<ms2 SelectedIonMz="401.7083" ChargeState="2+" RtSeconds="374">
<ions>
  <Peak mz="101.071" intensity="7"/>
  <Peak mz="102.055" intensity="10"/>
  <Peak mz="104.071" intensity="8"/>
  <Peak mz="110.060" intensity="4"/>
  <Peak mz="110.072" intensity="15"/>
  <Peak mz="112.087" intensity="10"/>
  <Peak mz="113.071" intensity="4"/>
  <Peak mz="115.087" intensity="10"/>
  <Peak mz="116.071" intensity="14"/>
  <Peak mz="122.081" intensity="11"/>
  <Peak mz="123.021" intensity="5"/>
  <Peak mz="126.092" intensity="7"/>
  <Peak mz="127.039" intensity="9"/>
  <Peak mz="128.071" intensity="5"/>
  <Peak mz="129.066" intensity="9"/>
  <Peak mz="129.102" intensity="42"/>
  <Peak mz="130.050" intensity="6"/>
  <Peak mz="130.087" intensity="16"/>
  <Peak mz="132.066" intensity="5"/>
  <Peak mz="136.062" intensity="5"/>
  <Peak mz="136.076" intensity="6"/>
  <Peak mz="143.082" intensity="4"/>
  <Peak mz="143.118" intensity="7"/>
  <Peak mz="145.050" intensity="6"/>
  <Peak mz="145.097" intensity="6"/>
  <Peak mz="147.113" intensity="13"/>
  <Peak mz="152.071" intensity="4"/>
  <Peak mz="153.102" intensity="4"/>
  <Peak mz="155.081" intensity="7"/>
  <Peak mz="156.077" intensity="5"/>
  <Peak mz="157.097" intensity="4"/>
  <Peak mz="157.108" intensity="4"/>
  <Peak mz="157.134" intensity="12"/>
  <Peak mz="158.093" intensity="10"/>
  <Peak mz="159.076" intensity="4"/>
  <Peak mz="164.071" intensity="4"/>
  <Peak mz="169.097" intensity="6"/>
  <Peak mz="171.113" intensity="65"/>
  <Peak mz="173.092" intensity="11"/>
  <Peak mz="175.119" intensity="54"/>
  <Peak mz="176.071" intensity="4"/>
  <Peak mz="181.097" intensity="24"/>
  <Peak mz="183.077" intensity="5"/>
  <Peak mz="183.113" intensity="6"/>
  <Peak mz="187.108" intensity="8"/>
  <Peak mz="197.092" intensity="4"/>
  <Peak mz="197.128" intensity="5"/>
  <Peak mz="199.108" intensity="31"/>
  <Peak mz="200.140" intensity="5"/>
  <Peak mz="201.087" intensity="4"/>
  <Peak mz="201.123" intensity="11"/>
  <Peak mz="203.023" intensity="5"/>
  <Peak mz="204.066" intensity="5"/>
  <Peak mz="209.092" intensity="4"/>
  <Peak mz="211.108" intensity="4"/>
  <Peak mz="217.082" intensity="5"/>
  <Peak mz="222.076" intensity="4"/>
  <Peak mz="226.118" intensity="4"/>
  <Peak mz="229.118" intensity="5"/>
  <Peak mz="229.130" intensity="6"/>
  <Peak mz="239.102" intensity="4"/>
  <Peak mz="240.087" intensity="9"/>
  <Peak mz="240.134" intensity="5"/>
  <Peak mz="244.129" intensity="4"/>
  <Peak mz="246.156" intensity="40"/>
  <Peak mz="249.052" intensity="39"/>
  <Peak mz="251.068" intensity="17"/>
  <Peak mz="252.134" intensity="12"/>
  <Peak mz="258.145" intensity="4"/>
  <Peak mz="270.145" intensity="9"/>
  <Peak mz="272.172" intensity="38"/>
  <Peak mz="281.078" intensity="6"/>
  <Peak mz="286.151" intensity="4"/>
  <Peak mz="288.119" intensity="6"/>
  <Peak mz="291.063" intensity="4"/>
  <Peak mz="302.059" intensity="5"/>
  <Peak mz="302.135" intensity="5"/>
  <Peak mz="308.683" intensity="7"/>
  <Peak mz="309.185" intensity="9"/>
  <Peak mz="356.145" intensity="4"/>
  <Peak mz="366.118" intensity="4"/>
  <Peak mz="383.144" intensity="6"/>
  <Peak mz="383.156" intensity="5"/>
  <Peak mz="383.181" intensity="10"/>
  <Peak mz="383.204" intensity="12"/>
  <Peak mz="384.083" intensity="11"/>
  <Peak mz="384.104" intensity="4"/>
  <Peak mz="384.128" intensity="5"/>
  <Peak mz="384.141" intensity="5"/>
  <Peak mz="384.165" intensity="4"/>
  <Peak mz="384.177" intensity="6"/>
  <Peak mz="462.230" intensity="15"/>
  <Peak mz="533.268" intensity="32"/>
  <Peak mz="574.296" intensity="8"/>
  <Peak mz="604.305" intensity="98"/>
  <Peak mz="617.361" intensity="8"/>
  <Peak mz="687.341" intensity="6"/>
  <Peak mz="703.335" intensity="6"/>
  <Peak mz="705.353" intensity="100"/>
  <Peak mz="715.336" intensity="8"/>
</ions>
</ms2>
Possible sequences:
1. PTAASEAR: 99%
Modifications: none | Chemical formula: C32H55N11O13 | Calculated monoisotopic mass: 801.3981 Da | Share of listed intensity explained: 51% | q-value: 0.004 | Precursor neutral mass: 801.402 Da | Specificity: one end was not made by the enzyme
Fragment annotation: 705.35 y7; 604.31 y6; 171.11 a2; 175.12 y1; 246.16 y2; 533.27 y5; 199.11 b2; 181.10 b2-H2O; 462.23 y4; 252.13 b3-H2O; 173.09 int(TA); 102.06 E immonium; 115.09 int(AA-CO); 158.09 y1-NH3; 112.09 R-NH3 immonium; 270.15 b3; 155.08 int(TA-H2O); 145.10 int(TA-CO); 687.34 y7-H2O; 288.12 int(ASE); 229.13 y2-NH3; 217.08 int(SE); 183.08 int(EA-H2O); 157.11 y1-H2O; 244.13 int(TAA); 226.12 int(TAA-H2O); 201.09 int(EA); 159.08 int(AS); 143.08 int(AA)

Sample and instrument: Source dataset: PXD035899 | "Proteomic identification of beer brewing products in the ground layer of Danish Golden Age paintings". Palaeoproteomic analysis of the ground layer of canvas paintings from the Danish Golden Age, to identify the protein-based materials used. Samples from ten paintings were digested and measured by LC-MS/MS alongside laboratory blanks, and the data were also processed with a metabolomics workflow. Sample details: material: painting ground layer (canvas). Proteolytic enzyme: trypsin. Setup: Q Exactive HF, HCD.